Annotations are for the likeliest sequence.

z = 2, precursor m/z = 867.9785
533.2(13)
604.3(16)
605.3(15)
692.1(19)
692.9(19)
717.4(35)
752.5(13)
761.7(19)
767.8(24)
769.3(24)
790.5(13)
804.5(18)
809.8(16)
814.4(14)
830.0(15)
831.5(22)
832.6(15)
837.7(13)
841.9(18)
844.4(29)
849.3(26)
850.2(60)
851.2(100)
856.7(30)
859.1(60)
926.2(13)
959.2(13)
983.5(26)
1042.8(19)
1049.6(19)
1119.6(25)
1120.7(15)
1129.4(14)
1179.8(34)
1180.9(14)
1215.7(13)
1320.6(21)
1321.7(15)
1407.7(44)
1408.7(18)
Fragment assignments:
y5	533.2
y6 +A	604.3
y7 +I	717.4
y11	1119.6
y13 +SN	1320.6
y14 +S	1407.7
b8	804.5
y12-H2O	1215.7
p-H2O(2+)	859.1
y11 M+1	1120.7
y13 M+1	1321.7
y14 M+1	1408.7
Best hit: ITISSNSTTIIADVATK
Estimated confidence: probable, 90%
Alternatives: none found
Modified residues: none
Elemental formula: C74H131N19O28
Calculated monoisotopic mass: 1733.9411 Da
Explained intensity: 31%
Bonds covered: 7 of 16
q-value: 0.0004
Precursor neutral mass: 1733.942 Da

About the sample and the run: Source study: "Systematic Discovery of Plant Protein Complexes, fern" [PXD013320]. The sample analysed here came from Ceratopteris richardii. The sample: run type: fraction series; material: frond extract; extract: native extract, size exclusion chromatography. The enzyme used for digestion was trypsin. Run on Orbitrap Fusion. The fragment scans are low resolution (about ±0.5 m/z).